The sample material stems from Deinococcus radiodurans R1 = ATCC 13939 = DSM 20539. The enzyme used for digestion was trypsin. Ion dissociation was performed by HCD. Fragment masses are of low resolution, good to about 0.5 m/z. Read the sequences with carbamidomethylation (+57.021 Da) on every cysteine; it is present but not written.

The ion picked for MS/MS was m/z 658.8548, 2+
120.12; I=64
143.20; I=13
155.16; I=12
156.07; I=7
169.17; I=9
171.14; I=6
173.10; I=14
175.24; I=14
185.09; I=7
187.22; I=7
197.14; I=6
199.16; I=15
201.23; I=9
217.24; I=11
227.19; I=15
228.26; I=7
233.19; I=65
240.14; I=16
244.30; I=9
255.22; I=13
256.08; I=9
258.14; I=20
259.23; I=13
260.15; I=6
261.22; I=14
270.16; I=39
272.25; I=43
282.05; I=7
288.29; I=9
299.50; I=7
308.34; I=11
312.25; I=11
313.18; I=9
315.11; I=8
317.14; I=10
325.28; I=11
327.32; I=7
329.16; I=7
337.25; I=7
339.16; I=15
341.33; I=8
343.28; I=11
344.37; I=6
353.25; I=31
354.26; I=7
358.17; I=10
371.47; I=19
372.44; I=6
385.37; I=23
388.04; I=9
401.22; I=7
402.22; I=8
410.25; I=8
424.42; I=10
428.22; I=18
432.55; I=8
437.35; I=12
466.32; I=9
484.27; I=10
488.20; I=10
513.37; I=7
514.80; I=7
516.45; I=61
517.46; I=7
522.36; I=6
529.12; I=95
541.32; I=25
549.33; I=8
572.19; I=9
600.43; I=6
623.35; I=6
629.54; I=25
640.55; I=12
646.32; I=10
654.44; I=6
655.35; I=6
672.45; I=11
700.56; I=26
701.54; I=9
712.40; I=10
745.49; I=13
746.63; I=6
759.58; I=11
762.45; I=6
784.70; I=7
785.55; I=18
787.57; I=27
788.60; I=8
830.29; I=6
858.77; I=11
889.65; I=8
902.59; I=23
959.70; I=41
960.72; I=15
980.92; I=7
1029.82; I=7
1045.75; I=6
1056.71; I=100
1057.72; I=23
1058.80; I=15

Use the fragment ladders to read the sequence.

Precursor m/z 658.8548 at 2+ works out to 1315.695 Da neutral mass.

y ladder as read from the C-terminus, with water plus a proton (19.018) as the base:
y1 175.24: +156.22 = R
y2 272.25: +97.01 = P
y3 385.37: +113.12 = L/I
y4 516.45: +131.08 = M
y5 629.54: +113.09 = L/I
y6 700.56: +71.02 = A
y7 787.57: +87.01 = S
y8 902.59: +115.02 = D
y9 959.70: +57.11 = G
y10 1056.71: +97.01 = P
Spacing between the final y ion and MH+: 259.99 = a gap that could be E + M, or F + L/I, or L/I + M(+15.99), or P + Y

b ions read from the N-terminal end; the starting point is a proton (1.007):
b2 261.22: +260.21 = a gap that could be E + M, or F + L/I, or L/I + M(+15.99), or P + Y
b? 1045.75: +784.53 = an unread stretch
From the final b ion to the full peptide (MH+, water subtracted): 252.94 = a gap that could be P + R

Sequence with mass gaps: (260.21 Da)PGDSALMLPR. Mass does not tell L from I, so L stands for either.

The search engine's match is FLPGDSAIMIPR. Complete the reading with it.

Gap 260.21 -> FL (260.152)
The peptide's calculated mass is 1315.696 Da.

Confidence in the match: high, 99%
Fragment matches:
175.24	y1 +R
272.25	y2 +P
385.37	y3 +I
516.45	y4 +M
629.54	y5 +I
700.56	y6 +A
787.57	y7 +S
902.59	y8 +D
959.70	y9 +G
1056.71	y10 +P
529.12	y10^2+
261.22	b2 +FL
1045.75	b10
341.33	b3-NH3
513.37	b5-NH3
233.19	a2
517.46	y4 iso1
701.54	y6 iso1
788.60	y7 iso1
960.72	y9 iso1
1057.72	y10 iso1